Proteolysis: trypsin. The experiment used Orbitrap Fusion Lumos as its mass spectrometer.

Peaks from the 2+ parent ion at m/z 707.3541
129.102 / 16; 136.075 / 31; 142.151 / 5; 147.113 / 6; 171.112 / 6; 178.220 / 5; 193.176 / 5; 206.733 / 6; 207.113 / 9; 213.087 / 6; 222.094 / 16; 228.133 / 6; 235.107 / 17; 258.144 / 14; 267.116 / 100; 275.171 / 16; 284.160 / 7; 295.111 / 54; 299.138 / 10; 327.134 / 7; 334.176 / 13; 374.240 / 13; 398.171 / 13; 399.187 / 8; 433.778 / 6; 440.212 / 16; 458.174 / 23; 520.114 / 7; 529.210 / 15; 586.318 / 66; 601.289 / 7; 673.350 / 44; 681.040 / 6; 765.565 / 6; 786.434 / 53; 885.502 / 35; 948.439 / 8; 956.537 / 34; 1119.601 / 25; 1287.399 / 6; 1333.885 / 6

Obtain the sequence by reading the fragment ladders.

Converting the precursor at m/z 707.3541 (2+) to neutral mass gives 1412.694 Da.

y ions, from the C-terminus, starting at water plus a proton (19.018):
y1 147.113: +128.095 = K
y2 275.171: +128.058 = Q
y3 374.240: +99.069 = V
y5 586.318: +212.078 = a mass that would fit D + P
y6 673.350: +87.032 = S
y7 786.434: +113.084 = L/I
y8 885.502: +99.068 = V
y9 956.537: +71.035 = A
y10 1119.601: +163.064 = Y
From the last y ion to the intact peptide (MH+): 294.10 = a mass that would fit F + M(+15.99), or M + Y

From a start of one proton (1.007), the b ions read from the N-terminal end:
b2 295.111: +294.104 = a mass that would fit F + M(+15.99), or M + Y
b3 458.174: +163.063 = Y
b4 529.210: +71.036 = A

Result: (294.104 Da)YAVLS(212.078 Da)VQK, incomplete where a mass is shown. I and L are not distinguished.

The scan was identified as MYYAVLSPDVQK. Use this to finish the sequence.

MY weighs 294.104, for the gap of 294.104.
PD weighs 212.080, for the gap of 212.078.
The peptide's calculated mass is 1412.701 Da.

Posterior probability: 99%
Labelled peaks: 267.116 [a2]; 586.318 [y5]; 295.111 [b2]; 786.434 [y7]; 673.350 [y6]; 885.502 [y8]; 956.537 [y9]; 136.075 [immonium Y]; 1119.601 [y10]; 458.174 [b3]; 235.107 [int. YA]; 129.102 [y1-18]; 275.171 [y2]; 440.212 [int. PDVQ]; 529.210 [b4]; 258.144 [y2-17]; 334.176 [int. YAV]; 374.240 [y3]; 398.171 [int. YYA]; 299.138 [int. YY-28]; 207.113 [int. YA-28]; 399.187 [int. SPDV]; 327.134 [int. YY]; 228.133 [int. VQ]; 171.112 [int. AV]; 147.113 [y1]; 213.087 [int. PD]